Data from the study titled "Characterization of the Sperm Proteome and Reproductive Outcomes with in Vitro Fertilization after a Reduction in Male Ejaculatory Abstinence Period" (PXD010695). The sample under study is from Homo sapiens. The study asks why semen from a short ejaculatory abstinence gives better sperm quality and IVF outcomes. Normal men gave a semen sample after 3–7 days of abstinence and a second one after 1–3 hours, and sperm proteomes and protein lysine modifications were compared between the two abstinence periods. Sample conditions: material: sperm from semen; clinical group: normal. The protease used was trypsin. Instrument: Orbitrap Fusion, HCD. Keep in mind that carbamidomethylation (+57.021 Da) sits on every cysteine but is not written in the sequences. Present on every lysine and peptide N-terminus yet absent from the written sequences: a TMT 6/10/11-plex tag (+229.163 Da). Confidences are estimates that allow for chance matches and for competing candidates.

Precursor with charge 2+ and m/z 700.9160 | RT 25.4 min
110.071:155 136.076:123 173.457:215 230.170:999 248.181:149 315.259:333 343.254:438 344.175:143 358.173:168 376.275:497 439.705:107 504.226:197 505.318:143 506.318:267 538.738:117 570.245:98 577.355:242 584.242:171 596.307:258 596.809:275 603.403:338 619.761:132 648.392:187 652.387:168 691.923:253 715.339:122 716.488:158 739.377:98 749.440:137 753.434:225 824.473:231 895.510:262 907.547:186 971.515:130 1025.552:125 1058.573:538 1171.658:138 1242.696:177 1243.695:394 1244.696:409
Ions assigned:
tag ion: 230.17
y7: 1058.57
y1: 376.28
b1: 343.25
a1: 315.26
b2: 506.32
y6: 895.51
b3: 577.36
y5: 824.47
y4: 753.43
b4: 648.39
y3: 652.39
y2: 505.32
b5: 749.44
b7: 1025.55
immonium Y: 136.08
Candidate sequences:
- IYAATFEK (confidence 0.99)
Modified residues: only the fixed ones
Elemental formula: C61[13C]8H107N11[15N]2O17
Precursor mass error: +4.1 ppm
Bonds covered: 7 of 7
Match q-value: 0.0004
From protein: Dynein axonemal heavy chain 6 (DNAH6, Q9C0G6)
Species: Homo sapiens
Measured neutral mass: 1399.817 Da
Order not fixed by the main ion series: none